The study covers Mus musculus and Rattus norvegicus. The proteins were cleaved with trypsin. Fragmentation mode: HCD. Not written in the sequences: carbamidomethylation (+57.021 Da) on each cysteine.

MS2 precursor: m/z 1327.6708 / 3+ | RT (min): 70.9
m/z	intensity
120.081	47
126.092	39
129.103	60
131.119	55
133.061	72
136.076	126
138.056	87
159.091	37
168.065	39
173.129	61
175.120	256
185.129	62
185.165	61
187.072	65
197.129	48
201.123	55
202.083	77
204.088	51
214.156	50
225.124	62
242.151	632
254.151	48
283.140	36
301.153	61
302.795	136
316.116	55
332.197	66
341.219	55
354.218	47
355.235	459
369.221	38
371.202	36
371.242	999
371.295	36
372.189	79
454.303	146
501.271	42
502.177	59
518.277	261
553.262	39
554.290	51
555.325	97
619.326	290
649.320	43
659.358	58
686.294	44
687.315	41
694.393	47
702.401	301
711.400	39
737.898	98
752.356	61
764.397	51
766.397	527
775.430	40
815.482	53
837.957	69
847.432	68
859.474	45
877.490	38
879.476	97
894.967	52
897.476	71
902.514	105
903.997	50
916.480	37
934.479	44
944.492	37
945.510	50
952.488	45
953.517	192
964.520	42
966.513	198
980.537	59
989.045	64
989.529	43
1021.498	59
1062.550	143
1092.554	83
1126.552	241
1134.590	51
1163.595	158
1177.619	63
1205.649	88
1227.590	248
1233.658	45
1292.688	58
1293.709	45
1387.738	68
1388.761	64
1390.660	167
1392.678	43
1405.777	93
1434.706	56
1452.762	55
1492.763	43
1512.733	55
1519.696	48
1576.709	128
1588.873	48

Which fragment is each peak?
y1 +R (175.120) | y3 +PV (371.242) | y4 +M[Oxidation] (518.277) | y5 +T (619.326) | y6 +F (766.397) | y7 +I (879.476) | y8 +S (966.513) | y9 +C (1126.552) | y10 +T (1227.590) | y11 +Y (1390.660) | y12 +E (1519.696) | y13 +G (1576.709) | b2 +IQ (242.151) | b3 +L (355.235) | b4 +V (454.303) | b11 (1205.649) | b12 +S (1292.688) | b13 +I (1405.777) | b17++ (903.997) | b18++ +V (953.517) | b19++ +A (989.045) | y3-NH3 (354.218) | y5-CH4SO (555.325) | y6-CH4SO (702.401) | y7-CH4SO (815.482) | y8-CH4SO (902.514) | y9-CH4SO (1062.550) | y10-CH4SO (1163.595) | y11-NH3++ (687.315) | b2-NH3 (225.124) | b7-H2O (711.400) | b9-H2O (945.510) | b13-NH3 (1388.761) | b13-H2O++ (694.393) | b14-H2O++ (737.898) | b15-NH3 (1588.873) | b16-H2O++ (837.957) | b19-NH3++ (980.537) | a2 (214.156) | internal LS-CO (173.129) | internal AL (185.129) | internal AD (187.072) | internal PV (197.129) | internal LS (201.123) | internal SN (202.083) | internal SNV-H2O (283.140) | internal SNV (301.153) | internal ADE (316.116) | internal QLV (341.219) | internal SNVA (372.189) | imm. F (120.081) | imm. Y (136.076)

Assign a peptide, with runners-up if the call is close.
1. IQLVSSTPHELSISISNVALADEGEYTCSIFTM[Oxidation]PVR 99%

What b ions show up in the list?
b2, b3, b4, b11, b12, b13, b17, b18 and b19.

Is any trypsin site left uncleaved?
No.